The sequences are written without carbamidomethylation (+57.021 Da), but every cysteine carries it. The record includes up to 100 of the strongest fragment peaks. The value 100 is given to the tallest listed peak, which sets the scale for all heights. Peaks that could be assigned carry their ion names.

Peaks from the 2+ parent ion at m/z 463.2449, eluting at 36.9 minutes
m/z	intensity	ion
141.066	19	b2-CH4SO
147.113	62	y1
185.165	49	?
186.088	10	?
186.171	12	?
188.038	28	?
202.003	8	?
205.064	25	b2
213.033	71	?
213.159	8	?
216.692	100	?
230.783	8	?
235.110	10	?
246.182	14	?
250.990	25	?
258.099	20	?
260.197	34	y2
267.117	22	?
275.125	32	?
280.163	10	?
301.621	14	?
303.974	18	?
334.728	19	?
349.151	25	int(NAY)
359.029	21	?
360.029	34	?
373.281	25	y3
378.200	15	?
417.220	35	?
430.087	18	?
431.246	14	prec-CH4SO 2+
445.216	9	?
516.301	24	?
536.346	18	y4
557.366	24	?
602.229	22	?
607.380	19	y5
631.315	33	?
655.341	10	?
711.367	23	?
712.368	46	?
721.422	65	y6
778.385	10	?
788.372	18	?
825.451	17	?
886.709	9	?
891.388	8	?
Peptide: GM[+15.9949]NAYLLK
Probability: 99%
Molecular formula: C41H68N10O12S
Calculated monoisotopic mass: 924.4739 Da
Precursor mass error: +1.5 ppm
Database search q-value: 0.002
Protein: Aminopeptidase (npepps, A0A8M1NSE3)

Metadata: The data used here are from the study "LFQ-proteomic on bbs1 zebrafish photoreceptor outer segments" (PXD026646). Species of origin: Danio rerio. Protein digestion was performed with trypsin. Fragment spectra were generated by HCD and measured on Q Exactive HF.